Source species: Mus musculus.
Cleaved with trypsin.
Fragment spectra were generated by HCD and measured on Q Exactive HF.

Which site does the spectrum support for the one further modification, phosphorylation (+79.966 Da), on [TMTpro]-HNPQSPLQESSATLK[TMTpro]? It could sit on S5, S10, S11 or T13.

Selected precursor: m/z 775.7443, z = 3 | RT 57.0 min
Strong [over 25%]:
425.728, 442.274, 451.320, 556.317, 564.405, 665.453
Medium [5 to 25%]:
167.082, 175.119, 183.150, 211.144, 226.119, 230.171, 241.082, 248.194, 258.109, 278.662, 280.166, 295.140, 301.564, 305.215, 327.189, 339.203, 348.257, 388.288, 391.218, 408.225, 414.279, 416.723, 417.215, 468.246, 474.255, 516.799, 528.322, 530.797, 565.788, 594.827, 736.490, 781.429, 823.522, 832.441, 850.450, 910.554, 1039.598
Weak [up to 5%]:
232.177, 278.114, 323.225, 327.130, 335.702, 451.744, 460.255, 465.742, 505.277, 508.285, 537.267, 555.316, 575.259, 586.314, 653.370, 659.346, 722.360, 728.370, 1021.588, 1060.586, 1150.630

site: S5 | peptide: [TMTpro]-HNPQS[Phospho]PLQESSATLK[TMTpro]. Evidence: y6 at 910.554 and y7 at 1039.598. Fits S5. Does not fit S10. The observation of y5 at 823.522, y6 at 910.554 and y7 at 1039.598 is consistent with S5 and inconsistent with S11. S5 fits y3 at 665.453, y4 at 736.490 and y6 at 910.554; the alternative, T13, fails to.

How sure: almost certain
Peaks accounted for:
int. PL-28: 183.150
int. PL: 211.144
int. PQ: 226.119
int. QE: 258.109
b2(2+): 278.662
intact tag: 305.215
b3(2+): 327.189
int. PLQ: 339.203
b4(2+): 391.218
a1: 414.279
b5-98(2+): 425.728
b1: 442.274
y1: 451.320
int. PLQE: 468.246
b6-98(2+): 474.255
a2: 528.322
b7-98(2+): 530.797
b2: 556.317
y2: 564.405
b8-98(2+): 594.827
b3: 653.370
b9-98(2+): 659.346
y3: 665.453
y4: 736.490
b4: 781.429
y5: 823.522
b5-98: 850.450
y6: 910.554
y7-18: 1021.588
y7: 1039.598
b7-98: 1060.586
y8-17: 1150.630